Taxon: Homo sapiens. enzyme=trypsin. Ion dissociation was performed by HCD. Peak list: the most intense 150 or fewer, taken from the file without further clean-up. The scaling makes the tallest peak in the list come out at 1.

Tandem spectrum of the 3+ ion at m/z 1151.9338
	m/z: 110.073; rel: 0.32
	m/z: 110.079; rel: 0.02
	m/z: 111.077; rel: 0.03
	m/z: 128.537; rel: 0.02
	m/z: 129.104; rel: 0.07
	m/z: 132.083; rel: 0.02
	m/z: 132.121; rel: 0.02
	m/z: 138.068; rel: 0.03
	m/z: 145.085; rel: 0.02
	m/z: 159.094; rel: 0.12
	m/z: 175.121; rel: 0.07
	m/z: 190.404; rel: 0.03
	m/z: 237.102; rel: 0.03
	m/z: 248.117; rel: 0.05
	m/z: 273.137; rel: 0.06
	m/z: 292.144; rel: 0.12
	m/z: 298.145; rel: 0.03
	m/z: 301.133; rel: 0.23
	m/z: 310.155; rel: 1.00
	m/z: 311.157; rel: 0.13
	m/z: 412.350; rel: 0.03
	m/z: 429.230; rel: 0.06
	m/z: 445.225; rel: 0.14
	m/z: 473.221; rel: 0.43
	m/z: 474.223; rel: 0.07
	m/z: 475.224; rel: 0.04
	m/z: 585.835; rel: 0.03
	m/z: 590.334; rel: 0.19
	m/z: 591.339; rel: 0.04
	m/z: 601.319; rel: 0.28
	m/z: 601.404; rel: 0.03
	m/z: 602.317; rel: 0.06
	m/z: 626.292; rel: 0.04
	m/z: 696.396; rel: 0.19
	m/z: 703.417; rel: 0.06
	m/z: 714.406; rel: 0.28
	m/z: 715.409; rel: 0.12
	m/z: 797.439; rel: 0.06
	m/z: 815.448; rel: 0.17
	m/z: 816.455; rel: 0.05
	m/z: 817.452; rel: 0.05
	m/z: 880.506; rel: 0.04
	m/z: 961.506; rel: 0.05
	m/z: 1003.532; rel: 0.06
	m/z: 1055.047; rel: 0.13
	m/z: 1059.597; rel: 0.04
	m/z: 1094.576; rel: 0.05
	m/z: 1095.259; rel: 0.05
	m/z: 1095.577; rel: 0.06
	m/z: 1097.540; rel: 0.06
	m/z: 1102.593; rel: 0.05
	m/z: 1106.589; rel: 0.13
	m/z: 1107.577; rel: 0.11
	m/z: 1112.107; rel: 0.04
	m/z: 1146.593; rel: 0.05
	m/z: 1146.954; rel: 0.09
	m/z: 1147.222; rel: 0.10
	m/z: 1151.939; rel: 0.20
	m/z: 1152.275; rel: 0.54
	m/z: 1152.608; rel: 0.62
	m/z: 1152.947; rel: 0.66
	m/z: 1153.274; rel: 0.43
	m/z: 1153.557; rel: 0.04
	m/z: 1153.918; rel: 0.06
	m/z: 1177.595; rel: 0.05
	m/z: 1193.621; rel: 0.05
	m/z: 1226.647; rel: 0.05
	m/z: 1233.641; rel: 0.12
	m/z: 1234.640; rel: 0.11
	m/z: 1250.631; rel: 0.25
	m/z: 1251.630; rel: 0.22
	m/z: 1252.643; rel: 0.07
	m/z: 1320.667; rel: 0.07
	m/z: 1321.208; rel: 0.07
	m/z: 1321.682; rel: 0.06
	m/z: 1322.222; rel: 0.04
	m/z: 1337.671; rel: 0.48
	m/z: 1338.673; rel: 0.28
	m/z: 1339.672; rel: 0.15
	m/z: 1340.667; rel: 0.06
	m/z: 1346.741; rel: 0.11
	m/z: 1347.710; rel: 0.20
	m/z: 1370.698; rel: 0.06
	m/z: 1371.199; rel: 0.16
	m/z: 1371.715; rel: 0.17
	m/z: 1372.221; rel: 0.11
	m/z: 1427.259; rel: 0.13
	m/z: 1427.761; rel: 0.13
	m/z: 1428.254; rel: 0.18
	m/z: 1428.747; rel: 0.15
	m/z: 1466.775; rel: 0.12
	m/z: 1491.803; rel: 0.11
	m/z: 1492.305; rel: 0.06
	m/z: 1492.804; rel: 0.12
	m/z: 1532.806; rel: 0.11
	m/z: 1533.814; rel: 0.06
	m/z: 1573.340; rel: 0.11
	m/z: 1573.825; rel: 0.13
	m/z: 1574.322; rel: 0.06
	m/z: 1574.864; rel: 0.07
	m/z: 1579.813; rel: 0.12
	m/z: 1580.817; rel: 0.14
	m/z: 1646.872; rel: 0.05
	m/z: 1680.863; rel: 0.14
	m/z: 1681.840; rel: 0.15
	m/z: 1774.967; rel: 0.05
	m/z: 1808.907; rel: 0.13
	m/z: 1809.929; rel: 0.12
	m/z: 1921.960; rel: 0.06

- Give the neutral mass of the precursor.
  First m/z − 1.00728, then × 3: 3452.780 Da.

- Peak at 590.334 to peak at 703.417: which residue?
  They sit 113.083 apart, and that matches leucine or isoleucine (L/I) (residue mass 113.084).

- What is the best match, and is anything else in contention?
  * TAHYKLTSTVMLWLQTNKSGSGTMNLGGSLTR (99%)

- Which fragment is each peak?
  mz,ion
110.073,imm H
111.077,imm H M+1
159.094,imm W
175.121,y1
273.137,int(HY-CO)
292.144,b3-H2O
301.133,int(HY)
310.155,b3
311.157,b3 M+1
429.230,int(HYK)
445.225,a4
473.221,b4
474.223,b4 M+1
475.224,b4 M+2
590.334,y6
591.339,y6 M+1
601.319,b5
602.317,b5 M+1
696.396,b6-H2O
703.417,y7
714.406,b6
715.409,b6 M+1
797.439,b7-H2O
815.448,b7
816.455,b7 M+1
817.452,b7 M+2
961.506,y19++
1003.532,b9
1094.576,y30+++
1102.593,b10
1106.589,y11
1151.939,p+++
1152.275,p+++ M+1
1152.608,p+++ M+2
1152.947,p+++ M+3
1193.621,y12
1233.641,b11
1234.640,b11 M+1
1250.631,y13
1251.630,y13 M+1
1252.643,y13 M+2
1337.671,y14
1338.673,y14 M+1
1339.672,y14 M+2
1340.667,y14 M+3
1346.741,b12
1370.698,y26++
1371.199,y26++ M+1
1427.259,y27++
1427.761,y27++ M+1
1428.254,y27++ M+2
1428.747,y27++ M+3
1532.806,b13
1533.814,b13 M+1
1579.813,y16
1580.817,b30-H2O++
1680.863,y17
1808.907,y18
1921.960,y19